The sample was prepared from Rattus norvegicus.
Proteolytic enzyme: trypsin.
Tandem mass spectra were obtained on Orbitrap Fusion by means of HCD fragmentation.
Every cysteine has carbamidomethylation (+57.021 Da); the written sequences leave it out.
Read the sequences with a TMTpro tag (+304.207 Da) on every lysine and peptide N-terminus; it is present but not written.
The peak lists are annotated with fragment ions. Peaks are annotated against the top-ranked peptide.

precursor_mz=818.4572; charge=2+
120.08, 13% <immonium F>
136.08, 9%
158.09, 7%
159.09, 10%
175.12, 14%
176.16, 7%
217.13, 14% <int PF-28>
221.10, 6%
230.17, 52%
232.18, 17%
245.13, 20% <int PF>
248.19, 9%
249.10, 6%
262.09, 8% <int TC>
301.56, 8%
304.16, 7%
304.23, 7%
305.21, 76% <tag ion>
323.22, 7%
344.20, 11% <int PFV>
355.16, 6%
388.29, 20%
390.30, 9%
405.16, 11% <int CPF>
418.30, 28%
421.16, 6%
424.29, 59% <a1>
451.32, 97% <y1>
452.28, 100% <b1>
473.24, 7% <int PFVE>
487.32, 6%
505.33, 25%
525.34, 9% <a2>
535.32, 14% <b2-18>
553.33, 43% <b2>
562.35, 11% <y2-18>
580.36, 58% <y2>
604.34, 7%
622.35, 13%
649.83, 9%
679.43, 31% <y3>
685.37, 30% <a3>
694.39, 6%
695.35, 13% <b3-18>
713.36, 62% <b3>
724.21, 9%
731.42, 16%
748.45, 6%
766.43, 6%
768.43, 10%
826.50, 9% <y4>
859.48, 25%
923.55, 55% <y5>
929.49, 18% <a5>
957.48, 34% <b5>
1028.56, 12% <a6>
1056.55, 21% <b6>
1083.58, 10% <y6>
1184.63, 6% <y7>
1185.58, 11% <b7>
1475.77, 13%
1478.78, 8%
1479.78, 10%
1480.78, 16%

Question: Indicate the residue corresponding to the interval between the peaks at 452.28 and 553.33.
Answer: The spacing of 101.05 matches threonine (T), whose residue mass is 101.05.

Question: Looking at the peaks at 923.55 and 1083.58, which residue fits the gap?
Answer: Delta = 160.03; match: cysteine (C) with carbamidomethylation (residue mass 160.03).

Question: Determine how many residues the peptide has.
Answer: It has 8 residues.

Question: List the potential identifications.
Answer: FTCPFVEK
Probability correct: 99%

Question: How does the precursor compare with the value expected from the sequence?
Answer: The calculated m/z equals 818.4566; accordingly, the error equals +0.7 ppm.

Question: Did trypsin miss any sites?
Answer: It has none.

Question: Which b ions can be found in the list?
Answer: b1, b2, b3, b5, b6 and b7.

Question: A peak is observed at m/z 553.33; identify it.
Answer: Peak m/z 553.33 -> b2: the first 2 residues (FT), charge 1+.